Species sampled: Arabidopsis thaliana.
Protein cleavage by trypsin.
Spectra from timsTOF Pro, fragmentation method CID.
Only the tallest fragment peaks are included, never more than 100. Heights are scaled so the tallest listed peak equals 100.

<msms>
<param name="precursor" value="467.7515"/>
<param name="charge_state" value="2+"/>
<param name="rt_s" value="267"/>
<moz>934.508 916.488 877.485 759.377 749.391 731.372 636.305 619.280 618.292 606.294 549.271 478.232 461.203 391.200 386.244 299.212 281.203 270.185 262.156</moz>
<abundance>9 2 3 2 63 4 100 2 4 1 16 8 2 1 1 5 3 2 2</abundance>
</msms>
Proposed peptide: GKISASESR, 99%
Mods: none
Molecular formula: C37H67N13O15
Calculated mass: 933.4880 Da
Precursor error: +0.5 ppm
Matched intensity: 97%
Bonds covered: 7 of 8
Species: Arabidopsis thaliana
Observed mass: 933.488 Da
Residues the ladder does not order: S8-R9
Peak assignments: y2 = 262.156, y3 = 391.200, y4 = 478.232, y5 = 549.271, y6 = 636.305, y7 = 749.391, y8 = 877.485, b3 = 299.212, b4 = 386.244, y4-NH3 = 461.203, y6-H2O = 618.292, y6-NH3 = 619.280, y7-H2O = 731.372, b3-H2O = 281.203, p = 934.508